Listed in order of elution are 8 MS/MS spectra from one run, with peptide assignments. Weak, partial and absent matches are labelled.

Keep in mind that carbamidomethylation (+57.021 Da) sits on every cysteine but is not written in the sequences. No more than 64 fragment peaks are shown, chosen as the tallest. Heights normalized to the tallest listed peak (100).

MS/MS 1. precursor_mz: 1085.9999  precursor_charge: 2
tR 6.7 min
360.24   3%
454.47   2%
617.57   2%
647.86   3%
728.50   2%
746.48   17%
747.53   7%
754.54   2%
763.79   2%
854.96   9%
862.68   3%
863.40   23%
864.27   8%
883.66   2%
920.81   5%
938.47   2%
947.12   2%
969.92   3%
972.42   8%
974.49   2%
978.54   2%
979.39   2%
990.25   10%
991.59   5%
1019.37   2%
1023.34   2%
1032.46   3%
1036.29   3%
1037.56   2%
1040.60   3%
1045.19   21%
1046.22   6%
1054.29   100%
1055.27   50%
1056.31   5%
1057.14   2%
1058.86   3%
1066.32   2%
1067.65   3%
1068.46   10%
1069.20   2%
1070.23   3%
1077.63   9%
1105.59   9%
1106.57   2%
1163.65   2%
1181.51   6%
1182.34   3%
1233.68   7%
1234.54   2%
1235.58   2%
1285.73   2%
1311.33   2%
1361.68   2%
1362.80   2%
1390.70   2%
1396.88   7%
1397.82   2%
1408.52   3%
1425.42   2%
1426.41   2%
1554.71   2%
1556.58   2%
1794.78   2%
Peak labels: none
Possible identities: unknown

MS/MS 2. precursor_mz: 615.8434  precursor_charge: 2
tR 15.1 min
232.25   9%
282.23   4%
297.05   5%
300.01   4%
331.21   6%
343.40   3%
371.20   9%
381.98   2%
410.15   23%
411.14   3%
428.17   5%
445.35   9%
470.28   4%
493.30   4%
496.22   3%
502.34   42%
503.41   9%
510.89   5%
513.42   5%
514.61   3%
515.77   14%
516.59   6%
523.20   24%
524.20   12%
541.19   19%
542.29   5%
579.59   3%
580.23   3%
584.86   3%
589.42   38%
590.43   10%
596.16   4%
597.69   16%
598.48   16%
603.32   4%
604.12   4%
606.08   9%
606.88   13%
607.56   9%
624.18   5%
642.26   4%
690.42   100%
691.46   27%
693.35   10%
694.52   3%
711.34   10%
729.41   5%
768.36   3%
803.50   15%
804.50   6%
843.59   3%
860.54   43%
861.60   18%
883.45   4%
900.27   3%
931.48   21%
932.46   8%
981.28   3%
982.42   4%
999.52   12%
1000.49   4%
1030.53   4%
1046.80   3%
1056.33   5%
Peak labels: none
Possible identities: unidentified

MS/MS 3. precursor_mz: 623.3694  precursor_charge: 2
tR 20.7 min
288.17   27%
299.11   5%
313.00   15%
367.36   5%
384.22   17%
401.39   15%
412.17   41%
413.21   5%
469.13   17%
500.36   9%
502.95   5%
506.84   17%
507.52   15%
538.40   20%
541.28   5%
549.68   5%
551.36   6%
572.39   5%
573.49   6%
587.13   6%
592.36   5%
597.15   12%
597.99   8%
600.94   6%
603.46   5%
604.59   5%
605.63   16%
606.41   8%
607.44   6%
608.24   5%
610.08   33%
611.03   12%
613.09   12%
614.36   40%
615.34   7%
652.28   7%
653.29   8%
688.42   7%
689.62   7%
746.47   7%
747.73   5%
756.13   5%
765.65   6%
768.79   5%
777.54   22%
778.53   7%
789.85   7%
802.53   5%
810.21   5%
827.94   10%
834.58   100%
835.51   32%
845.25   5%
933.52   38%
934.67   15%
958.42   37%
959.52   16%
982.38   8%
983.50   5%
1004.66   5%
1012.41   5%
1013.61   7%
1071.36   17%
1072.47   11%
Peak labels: none
Possible identities: unassigned

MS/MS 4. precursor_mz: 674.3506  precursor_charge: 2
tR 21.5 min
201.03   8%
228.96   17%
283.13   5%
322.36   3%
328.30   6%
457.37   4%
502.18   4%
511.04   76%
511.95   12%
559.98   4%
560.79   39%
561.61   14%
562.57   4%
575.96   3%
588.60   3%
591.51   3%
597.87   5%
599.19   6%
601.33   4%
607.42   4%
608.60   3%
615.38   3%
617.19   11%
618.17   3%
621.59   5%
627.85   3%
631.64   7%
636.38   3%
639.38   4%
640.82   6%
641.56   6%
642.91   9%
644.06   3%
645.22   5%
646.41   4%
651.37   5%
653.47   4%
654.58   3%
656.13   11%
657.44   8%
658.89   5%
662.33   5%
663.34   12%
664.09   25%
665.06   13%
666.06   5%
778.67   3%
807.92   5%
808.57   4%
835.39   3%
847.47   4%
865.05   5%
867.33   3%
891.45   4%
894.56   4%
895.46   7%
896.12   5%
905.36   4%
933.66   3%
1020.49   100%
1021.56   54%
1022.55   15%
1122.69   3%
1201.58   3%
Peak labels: 457.37 is y(3) | 1020.49 is y(8) | 511.04 is y(8) 2+ | 560.79 is y(9) 2+ | 617.19 is y(10) 2+ | 228.96 is b(2) | 328.30 is b(3) | 653.47 is b(6) | 891.45 is b(8) | 1201.58 is b(10) | 905.36 is y(7)-H2O | 201.03 is a(2) | 1021.56 is y(8) isotope
Possible identities:
1) DLVPDLTHFYK [0.85]
2) something unlisted [0.15]

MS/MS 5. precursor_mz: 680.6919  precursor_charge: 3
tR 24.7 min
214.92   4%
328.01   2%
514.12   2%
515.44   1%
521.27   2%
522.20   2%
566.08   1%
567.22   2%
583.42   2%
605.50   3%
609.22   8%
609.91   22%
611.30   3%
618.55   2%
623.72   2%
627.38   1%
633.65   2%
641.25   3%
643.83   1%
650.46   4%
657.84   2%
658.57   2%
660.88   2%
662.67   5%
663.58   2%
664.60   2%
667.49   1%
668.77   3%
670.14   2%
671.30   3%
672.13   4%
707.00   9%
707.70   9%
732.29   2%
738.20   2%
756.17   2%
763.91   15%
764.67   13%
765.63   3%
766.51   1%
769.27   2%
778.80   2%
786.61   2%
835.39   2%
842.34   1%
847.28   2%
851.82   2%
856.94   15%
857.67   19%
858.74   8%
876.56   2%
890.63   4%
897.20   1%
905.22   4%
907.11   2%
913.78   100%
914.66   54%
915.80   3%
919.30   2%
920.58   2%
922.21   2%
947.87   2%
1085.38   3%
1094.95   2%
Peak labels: 707.00 is y(13) 2+ | 763.91 is y(14) 2+ | 856.94 is y(15) 2+ | 913.78 is y(16) 2+ | 609.22 is y(16) 3+ | 514.12 is b(4) | 611.30 is b(5)-NH3 | 707.70 is b(13)-H2O 2+
Possible identities:
1) TILWNGPAGVFEFDKFAK [0.90]

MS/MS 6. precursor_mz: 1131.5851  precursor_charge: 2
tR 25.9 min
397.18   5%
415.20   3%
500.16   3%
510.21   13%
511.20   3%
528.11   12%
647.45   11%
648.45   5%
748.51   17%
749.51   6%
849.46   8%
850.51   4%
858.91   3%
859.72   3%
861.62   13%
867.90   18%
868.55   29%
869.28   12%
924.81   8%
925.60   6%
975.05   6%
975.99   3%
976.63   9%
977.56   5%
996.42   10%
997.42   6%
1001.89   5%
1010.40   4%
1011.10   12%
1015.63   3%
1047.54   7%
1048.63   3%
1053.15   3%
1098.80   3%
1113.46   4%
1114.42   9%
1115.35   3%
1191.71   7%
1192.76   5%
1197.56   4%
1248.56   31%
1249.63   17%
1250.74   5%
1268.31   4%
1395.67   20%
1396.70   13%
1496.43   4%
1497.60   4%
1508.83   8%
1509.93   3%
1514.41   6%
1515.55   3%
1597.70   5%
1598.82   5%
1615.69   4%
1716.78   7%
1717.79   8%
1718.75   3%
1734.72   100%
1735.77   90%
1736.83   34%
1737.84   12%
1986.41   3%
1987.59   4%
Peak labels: none
Possible identities: no confident match

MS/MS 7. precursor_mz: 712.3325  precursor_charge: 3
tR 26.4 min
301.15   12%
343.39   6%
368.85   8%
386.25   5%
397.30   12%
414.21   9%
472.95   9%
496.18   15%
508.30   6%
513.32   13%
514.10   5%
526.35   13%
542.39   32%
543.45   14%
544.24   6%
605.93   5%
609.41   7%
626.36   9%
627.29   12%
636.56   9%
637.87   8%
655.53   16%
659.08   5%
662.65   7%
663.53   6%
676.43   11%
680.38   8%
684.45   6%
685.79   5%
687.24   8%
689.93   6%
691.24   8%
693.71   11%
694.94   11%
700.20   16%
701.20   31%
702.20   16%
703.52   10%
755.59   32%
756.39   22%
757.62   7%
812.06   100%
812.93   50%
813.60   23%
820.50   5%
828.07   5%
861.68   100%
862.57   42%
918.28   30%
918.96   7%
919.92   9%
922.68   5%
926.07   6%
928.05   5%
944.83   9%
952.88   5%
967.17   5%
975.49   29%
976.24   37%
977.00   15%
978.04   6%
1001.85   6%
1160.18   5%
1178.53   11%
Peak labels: none
Possible identities: unassigned

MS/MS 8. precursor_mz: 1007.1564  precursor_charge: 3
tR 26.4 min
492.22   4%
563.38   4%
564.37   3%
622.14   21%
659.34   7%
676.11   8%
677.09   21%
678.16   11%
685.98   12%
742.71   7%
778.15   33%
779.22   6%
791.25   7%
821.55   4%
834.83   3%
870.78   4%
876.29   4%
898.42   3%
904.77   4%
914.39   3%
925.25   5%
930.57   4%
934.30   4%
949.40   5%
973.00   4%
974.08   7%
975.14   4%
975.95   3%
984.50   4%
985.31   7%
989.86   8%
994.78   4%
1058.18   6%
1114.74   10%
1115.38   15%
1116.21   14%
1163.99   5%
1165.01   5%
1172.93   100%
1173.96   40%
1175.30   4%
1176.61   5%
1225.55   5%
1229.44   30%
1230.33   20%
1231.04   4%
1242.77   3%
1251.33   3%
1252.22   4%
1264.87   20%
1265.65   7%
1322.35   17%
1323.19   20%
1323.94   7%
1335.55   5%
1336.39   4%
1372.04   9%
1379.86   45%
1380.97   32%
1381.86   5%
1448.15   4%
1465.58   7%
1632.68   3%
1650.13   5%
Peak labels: 1242.77 is b(12) | 622.14 is b(12) 2+ | 1372.04 is b(13) | 1115.38 is b(22) 2+ | 1172.93 is b(23) 2+
Possible identities:
1) VPVRPTDLPVPAELDPGPQPGPDDEPEDA [0.65]
2) something unlisted [0.35]

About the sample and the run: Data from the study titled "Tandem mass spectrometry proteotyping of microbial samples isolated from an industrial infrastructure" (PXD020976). The protease used was trypsin. The peptides were measured on LTQ Orbitrap. Fragments were measured at unit resolution, so match them within 0.5 m/z.